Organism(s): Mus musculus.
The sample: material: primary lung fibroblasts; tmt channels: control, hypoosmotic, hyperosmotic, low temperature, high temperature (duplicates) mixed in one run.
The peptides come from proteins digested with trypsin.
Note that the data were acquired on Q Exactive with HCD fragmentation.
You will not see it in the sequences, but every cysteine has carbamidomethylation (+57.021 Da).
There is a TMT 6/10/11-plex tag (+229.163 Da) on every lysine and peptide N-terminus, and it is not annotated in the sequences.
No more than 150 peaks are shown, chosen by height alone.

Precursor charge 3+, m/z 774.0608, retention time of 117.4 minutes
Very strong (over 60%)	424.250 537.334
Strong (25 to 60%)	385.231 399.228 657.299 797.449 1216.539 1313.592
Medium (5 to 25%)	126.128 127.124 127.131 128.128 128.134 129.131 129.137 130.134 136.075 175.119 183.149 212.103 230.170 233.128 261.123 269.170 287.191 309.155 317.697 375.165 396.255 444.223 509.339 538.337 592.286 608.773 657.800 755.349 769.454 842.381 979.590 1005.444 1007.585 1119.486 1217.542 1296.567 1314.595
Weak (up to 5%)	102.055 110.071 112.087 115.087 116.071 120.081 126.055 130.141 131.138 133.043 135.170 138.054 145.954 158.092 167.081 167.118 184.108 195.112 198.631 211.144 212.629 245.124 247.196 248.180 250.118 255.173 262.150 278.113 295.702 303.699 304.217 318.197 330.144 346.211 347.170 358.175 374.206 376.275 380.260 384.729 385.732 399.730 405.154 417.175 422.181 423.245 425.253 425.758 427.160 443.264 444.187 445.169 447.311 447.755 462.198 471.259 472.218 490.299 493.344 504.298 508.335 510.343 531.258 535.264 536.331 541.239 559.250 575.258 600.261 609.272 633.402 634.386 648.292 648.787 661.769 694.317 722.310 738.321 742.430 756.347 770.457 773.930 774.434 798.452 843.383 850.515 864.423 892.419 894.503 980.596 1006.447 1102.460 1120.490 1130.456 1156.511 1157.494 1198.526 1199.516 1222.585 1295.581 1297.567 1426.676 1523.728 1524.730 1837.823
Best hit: GHIPYPLPPNYSYGLCSR
Probability correct: 99%
Could also be: n/a
Theoretical neutral mass: 2319.1673 Da
Precursor error: -2.9 ppm
Matched intensity: 87%
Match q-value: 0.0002
Fragment matches: b3 (537.334); b2 (424.250); y11 (1313.592); y11++ (657.299); b5++ (399.228); y10 (1216.539); b5 (797.449); a3 (509.339); internal PY-CO (233.128); b4++ (317.697); internal PN (212.103); y7 (842.381); y9 (1119.486); internal IP-CO (183.149); y8 (1005.444); b3++ (269.170); y5 (592.286); internal PY (261.123); y6 (755.349); a2 (396.255); a5 (769.454); y11 isotope (1314.595); Imm-Y (136.075); y11++ isotope (657.800); y10++ (608.773); reporter (127.131); tag ion (230.170); reporter (128.134); b3 isotope (538.337); internal PPN (309.155); a7 (979.590); y10 isotope (1217.542); reporter (129.137); b7 (1007.585); reporter (128.128); reporter (129.131); b1 (287.191); reporter (126.128); y1 (175.119); reporter (127.124); reporter (130.134); y11-NH3 (1296.567); internal PNY (375.165); b5++ isotope (399.730); reporter (130.141); b4 (634.386); reporter (131.138); b2 isotope (425.253); internal PYP (358.175); internal IP (211.144); internal PN-CO (184.108); y13 (1523.728); internal PPNY (472.218); y9-NH3 (1102.460); y3 (422.181); b6++ (447.755); y9 isotope (1120.490); b5 isotope (798.452); y3-NH3 (405.154); Imm-H (110.071); internal NY-CO (250.118); y2 (262.150); y10-NH3 (1199.516); Imm-C(cam) (133.043); y8 isotope (1006.447); y1-NH3 (158.092); y11-H2O (1295.581); y11-NH3++ (648.787); internal PP (195.112); y7 isotope (843.383); y4 (535.264); internal PP-CO (167.118); internal PPNYS (559.250); y12 (1426.676); b4++ isotope (318.197); b6 (894.503); internal PNYS (462.198); internal IPYP (471.259); y13 isotope (1524.730); y15++ (892.419); y10-NH3++ (600.261); Imm-R-NH3 (112.087); a3 isotope (510.343); y10++ isotope (609.272); internal NY (278.113); y11-NH3 isotope (1297.567); y2-NH3 (245.124); b2++ (212.629); b7++ (504.298); y5-NH3 (575.258); y11-H2O++ (648.292); a7 isotope (980.596); y6-NH3 (738.321); y6 isotope (756.347); a5 isotope (770.457); internal PPNYSY (722.310); y10-H2O (1198.526); internal IPY (374.206)